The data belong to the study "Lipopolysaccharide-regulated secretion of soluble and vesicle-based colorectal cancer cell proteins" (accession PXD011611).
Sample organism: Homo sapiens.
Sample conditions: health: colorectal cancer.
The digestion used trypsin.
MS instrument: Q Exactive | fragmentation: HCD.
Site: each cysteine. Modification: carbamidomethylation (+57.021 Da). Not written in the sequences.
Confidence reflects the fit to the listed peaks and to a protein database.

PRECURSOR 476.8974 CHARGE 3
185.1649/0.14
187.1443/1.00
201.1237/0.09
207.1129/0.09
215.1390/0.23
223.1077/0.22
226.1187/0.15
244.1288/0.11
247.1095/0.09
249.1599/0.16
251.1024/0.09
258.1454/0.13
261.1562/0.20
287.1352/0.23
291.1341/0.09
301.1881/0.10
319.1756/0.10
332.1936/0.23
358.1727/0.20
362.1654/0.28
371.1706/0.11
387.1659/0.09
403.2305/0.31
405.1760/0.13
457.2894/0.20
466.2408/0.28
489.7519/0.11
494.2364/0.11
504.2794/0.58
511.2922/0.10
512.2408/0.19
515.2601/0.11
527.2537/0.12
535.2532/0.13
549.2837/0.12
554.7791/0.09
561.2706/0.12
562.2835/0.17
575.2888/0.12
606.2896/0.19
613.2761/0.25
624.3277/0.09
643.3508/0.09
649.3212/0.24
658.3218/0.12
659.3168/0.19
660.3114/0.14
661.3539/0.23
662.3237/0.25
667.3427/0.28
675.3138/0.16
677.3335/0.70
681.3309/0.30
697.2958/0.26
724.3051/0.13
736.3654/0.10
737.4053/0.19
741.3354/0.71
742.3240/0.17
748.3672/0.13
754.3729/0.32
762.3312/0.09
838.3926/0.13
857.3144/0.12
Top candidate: TGQAPGYSYTAANK
Chance of being right: 0.99
Alternatives: none close
PTMs: none | Chemical formula: C62H93N17O22 | Precursor mass error: +1.6 ppm | Cleavages seen: 8 of 13 | Stretches of unproven order: T1-Q3, P5-Y7, N13-K14
Fragment matches: 226.1187 [int APG], 244.1288 [y2-NH3], 261.1562 [y2], 287.1352 [b3], 332.1936 [y3], 358.1727 [b4], 403.2305 [y4], 405.1760 [int PGYS], 494.2364 [b6-H2O], 504.2794 [y5], 527.2537 [y10-H2O^2], 667.3427 [y6], 675.3138 [b7], 736.3654 [y7-H2O], 754.3729 [y7]
Likely also present: GFNKETAAACVEK (3+, m/z 475.57): 535.2532 [y4], 606.2896 [y5], 677.3335 [y6], 748.3672 [b7]